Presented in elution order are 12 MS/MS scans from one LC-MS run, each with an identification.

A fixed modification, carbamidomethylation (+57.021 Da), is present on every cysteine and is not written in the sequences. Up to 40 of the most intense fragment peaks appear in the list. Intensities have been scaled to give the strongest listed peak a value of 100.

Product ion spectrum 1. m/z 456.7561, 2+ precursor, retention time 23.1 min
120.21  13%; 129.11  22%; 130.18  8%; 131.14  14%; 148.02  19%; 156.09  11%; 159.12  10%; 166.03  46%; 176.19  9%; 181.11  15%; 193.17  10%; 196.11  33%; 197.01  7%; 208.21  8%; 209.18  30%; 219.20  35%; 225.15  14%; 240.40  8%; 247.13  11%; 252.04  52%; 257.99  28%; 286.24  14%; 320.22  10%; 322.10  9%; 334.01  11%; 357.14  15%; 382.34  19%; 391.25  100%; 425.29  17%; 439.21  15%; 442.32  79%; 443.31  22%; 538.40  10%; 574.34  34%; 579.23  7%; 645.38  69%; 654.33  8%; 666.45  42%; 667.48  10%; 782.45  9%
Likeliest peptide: FVSHPGIR, 0.90
Peak assignments: {"219.20": "a2", "247.13": "b2", "334.01": "y6++ or b3", "425.29": "y4-NH3", "442.32": "y4", "443.31": "y4 iso1", "579.23": "y5", "666.45": "y6", "667.48": "y6 iso1"}

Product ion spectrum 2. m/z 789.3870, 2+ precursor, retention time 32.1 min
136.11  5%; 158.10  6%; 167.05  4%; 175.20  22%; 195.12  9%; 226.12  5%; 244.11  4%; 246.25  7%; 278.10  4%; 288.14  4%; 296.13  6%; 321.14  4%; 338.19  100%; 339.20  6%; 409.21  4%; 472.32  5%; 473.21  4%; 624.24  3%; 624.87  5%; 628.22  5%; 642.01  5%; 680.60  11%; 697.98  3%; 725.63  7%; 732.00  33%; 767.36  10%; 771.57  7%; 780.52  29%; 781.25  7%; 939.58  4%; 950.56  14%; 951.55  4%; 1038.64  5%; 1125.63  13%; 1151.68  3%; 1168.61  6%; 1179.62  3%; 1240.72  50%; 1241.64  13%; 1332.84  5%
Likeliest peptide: DQNNRPVTLSDYR, 0.99
Peak assignments: {"136.11": "immonium Y", "158.10": "y1-NH3", "175.20": "y1", "226.12": "b2-H2O", "244.11": "b2", "321.14": "y2-NH3", "338.19": "y2", "472.32": "b4", "628.22": "b5", "732.00": "y12++", "780.52": "prec-H2O++", "950.56": "y8", "951.55": "y8 iso1", "1038.64": "b9", "1125.63": "b10", "1240.72": "b11", "1241.64": "b11 iso1"}

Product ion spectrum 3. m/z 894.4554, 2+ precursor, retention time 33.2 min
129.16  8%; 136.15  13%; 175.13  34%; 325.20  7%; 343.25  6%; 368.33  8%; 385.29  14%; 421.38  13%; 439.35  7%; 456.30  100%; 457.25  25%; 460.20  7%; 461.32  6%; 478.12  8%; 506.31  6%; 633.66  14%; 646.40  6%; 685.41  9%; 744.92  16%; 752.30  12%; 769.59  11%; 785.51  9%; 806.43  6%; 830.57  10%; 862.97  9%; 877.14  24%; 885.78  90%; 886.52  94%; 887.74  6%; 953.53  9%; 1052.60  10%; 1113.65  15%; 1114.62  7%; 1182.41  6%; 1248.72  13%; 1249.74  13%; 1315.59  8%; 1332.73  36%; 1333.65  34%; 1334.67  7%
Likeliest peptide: QSSGYPVVERNDAPIR, 0.90
Peak assignments: {"136.15": "immonium Y", "175.13": "y1", "343.25": "b4-NH3", "368.33": "y3-NH3", "385.29": "y3", "439.35": "y4-NH3", "456.30": "y4", "457.25": "y4 iso1", "506.31": "b5-NH3", "633.66": "y11++", "685.41": "y6", "830.57": "y15++", "885.78": "prec-H2O++", "953.53": "y8-NH3", "1052.60": "y9-NH3", "1248.72": "y11-NH3", "1315.59": "b12-NH3", "1332.73": "b12", "1333.65": "b12 iso1"}

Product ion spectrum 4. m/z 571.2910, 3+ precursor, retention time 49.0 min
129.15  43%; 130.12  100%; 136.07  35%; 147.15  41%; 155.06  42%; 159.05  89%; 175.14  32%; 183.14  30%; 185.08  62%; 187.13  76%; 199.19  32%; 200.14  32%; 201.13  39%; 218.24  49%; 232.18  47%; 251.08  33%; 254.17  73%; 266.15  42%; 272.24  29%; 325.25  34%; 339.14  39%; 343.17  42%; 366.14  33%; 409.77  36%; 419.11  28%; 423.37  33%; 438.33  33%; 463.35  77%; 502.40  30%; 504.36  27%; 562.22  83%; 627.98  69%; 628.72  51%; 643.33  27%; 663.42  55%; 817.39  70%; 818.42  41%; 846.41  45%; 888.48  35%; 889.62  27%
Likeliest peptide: QVALHAENWTVGGMAK, 0.90
Peak assignments: {"129.15": "y1-H2O", "147.15": "y1", "159.05": "immonium W", "200.14": "a2 or y2-H2O", "218.24": "y2", "463.35": "y5", "562.22": "y6", "663.42": "y7"}

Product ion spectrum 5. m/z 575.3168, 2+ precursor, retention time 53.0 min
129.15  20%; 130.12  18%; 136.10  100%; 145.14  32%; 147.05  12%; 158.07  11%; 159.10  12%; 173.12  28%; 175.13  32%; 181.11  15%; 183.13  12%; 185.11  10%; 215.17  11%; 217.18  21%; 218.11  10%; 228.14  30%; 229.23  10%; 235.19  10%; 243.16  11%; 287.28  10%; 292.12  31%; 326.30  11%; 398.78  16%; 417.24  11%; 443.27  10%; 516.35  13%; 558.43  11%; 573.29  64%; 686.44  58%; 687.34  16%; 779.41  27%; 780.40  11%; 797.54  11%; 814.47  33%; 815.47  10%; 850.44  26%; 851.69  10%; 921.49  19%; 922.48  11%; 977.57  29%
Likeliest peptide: TAYQLGVLER, 0.99
Peak assignments: {"136.10": "immonium Y", "145.14": "a2", "158.07": "y1-NH3", "173.12": "b2", "175.13": "y1", "417.24": "y3", "516.35": "y4", "573.29": "y5", "686.44": "y6", "687.34": "y6 iso1", "814.47": "y7", "815.47": "y7 iso1", "977.57": "y8"}

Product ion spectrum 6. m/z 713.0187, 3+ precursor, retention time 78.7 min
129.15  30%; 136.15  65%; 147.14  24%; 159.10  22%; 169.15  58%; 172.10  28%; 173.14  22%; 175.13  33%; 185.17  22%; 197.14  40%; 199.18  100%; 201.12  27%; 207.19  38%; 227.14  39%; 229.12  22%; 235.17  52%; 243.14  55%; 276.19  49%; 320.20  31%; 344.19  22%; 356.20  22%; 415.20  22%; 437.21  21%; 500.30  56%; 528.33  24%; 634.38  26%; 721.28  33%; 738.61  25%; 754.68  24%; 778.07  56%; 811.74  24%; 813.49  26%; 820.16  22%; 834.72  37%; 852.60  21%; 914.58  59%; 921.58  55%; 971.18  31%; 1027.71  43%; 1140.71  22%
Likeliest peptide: VPVSSLLGDDEGRGFAQMMK, 0.90
Peak assignments: {"129.15": "y1-H2O", "147.14": "y1", "169.15": "a2", "197.14": "b2", "721.28": "y13++", "778.07": "y14++", "834.72": "y15++", "921.58": "y17++", "971.18": "y18++"}

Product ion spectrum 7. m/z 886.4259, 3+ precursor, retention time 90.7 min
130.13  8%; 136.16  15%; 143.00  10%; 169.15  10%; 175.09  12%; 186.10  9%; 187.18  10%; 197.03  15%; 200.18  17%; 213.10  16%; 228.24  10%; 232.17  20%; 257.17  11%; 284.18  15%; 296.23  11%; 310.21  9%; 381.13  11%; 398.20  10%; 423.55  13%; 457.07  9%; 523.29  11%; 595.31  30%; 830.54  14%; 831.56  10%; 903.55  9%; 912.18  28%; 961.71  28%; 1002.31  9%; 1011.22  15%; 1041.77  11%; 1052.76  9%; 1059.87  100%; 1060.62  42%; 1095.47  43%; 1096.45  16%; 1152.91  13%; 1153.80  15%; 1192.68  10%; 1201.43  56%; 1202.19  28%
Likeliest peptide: AANPDAPVVYTGPLDRYFDYAEGR, 0.99
Peak assignments: {"136.16": "immonium Y", "143.00": "b2", "175.09": "y1", "232.17": "y2", "257.17": "b3", "523.29": "b6-NH3", "595.31": "y5", "830.54": "y14++", "912.18": "y15++", "961.71": "y16++", "1011.22": "y17++", "1059.87": "y18++", "1095.47": "y19++", "1152.91": "y20++", "1201.43": "y21++"}

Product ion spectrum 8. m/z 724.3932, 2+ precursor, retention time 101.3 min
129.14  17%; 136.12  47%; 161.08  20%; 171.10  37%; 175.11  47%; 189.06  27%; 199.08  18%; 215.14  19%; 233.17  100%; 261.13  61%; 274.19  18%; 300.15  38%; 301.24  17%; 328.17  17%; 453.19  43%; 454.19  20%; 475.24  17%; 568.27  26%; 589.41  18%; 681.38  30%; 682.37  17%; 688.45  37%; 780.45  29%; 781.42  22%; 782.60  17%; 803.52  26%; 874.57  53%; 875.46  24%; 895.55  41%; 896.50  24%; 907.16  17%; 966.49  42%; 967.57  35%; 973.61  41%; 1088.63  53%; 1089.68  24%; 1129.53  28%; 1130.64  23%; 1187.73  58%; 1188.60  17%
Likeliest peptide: FLVDVADVVSEVR, 0.99
Peak assignments: {"175.11": "y1", "233.17": "a2", "261.13": "b2", "274.19": "y2", "475.24": "b4", "589.41": "y5", "688.45": "y6", "803.52": "y7", "874.57": "y8", "875.46": "y8 iso1", "973.61": "y9", "1088.63": "y10", "1089.68": "y10 iso1", "1187.73": "y11", "1188.60": "y11 iso1"}

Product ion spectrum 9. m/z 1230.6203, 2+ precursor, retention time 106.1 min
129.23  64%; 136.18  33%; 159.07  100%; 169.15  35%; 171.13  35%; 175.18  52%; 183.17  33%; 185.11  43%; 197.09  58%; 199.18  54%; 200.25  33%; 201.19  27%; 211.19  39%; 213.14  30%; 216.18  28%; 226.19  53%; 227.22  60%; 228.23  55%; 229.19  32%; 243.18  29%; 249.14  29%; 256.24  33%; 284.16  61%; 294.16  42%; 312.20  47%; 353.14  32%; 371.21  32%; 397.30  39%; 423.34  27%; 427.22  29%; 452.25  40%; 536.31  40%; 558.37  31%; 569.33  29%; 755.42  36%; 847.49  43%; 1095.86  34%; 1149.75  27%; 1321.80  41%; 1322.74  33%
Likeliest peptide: LPWPDGTVVYEIDQPDVIEFK, 0.90
Peak assignments: {"129.23": "y1-H2O", "136.18": "immonium Y", "159.07": "immonium W", "183.17": "a2", "211.19": "b2", "294.16": "y2", "397.30": "b3", "423.34": "y3", "536.31": "y4", "847.49": "y7"}

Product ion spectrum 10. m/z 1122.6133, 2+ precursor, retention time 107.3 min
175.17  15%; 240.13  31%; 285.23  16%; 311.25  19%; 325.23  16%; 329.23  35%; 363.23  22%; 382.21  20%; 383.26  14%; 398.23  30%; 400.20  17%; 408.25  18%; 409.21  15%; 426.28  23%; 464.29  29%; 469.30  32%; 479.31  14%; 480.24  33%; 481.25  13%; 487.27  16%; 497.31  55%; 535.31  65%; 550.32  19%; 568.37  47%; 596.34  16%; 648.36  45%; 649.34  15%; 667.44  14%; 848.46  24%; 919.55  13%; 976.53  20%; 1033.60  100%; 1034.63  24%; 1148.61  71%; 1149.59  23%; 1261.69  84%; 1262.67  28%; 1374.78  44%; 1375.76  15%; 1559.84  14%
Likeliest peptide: GSIAASVVGQLLDGGATVIATTSR, 0.99
Peak assignments: {"175.17": "y1", "240.13": "b3-H2O", "311.25": "b4-H2O", "329.23": "b4", "363.23": "y3", "382.21": "b5-H2O", "400.20": "b5", "464.29": "y4", "469.30": "b6-H2O", "487.27": "b6", "535.31": "y5", "568.37": "b7-H2O", "648.36": "y6", "649.34": "y6 iso1", "667.44": "b8-H2O", "848.46": "y8", "919.55": "y9", "976.53": "y10", "1033.60": "y11", "1034.63": "y11 iso1", "1148.61": "y12", "1149.59": "y12 iso1", "1261.69": "y13", "1262.67": "y13 iso1", "1374.78": "y14", "1375.76": "y14 iso1", "1559.84": "y16"}

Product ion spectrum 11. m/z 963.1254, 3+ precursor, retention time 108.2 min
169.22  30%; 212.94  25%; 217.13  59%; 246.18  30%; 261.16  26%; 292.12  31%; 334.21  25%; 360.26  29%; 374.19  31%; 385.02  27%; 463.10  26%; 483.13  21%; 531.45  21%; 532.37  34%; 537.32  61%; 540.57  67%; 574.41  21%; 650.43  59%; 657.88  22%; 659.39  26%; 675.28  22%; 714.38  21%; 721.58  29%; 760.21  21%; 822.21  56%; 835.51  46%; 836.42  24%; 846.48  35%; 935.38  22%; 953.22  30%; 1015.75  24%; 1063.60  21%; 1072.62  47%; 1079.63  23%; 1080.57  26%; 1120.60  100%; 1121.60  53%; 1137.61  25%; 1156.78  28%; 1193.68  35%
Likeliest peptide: LM(ox)PDFWEFPTVSMGLGPMNAIYQAR, 0.85
Peak assignments: {"246.18": "y2", "261.16": "b2", "374.19": "y3", "532.37": "y9++", "537.32": "y4", "650.43": "y5", "721.58": "y6", "835.51": "y7", "836.42": "y7 iso1", "935.38": "b7", "1063.60": "y9", "1120.60": "y10", "1121.60": "y10 iso1"}

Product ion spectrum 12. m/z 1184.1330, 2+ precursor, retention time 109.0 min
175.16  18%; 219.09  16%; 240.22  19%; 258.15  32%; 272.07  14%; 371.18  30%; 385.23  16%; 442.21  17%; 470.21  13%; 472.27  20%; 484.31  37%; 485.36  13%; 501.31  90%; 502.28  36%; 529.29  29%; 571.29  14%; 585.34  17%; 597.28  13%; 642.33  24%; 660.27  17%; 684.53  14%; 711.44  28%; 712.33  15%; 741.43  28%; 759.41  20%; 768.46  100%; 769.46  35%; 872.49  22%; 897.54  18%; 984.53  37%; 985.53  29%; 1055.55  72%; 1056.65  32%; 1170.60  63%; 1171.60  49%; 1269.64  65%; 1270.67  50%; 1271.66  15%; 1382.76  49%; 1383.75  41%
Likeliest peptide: GLSMVDGVLLLVDASEGPLPQTR, 0.99
Peak assignments: {"175.16": "y1", "240.22": "b3-H2O", "258.15": "b3", "371.18": "b4-H2O", "470.21": "b5-H2O", "484.31": "y4-NH3", "485.36": "y4-NH3 iso1", "501.31": "y4", "502.28": "y4 iso1", "585.34": "b6-H2O", "597.28": "y5-NH3", "642.33": "b7-H2O", "660.27": "b7", "711.44": "y6", "712.33": "y6 iso1", "741.43": "b8-H2O", "759.41": "b8", "768.46": "y7", "769.46": "y7 iso1", "872.49": "b9", "897.54": "y8", "984.53": "y9", "985.53": "b10", "1055.55": "y10", "1056.65": "y10 iso1", "1170.60": "y11", "1171.60": "y11 iso1", "1269.64": "y12", "1270.67": "y12 iso1", "1382.76": "y13"}

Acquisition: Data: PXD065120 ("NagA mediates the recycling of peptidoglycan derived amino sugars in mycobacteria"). Sampled organism(s): Mycolicibacterium smegmatis. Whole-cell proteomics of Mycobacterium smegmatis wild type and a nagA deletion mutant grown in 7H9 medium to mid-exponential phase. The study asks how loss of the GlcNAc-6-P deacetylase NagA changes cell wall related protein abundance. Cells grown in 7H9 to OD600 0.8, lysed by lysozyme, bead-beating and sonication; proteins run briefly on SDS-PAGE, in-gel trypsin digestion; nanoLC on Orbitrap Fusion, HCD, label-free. Recorded for this sample: material: whole cells; medium: Middlebrook 7H9; time: mid-exponential phase (OD600 0.8); genotype: wild type. Protein cleavage by trypsin. MS/MS acquired on Orbitrap Fusion. Fragment masses are of low resolution, good to about 0.5 m/z.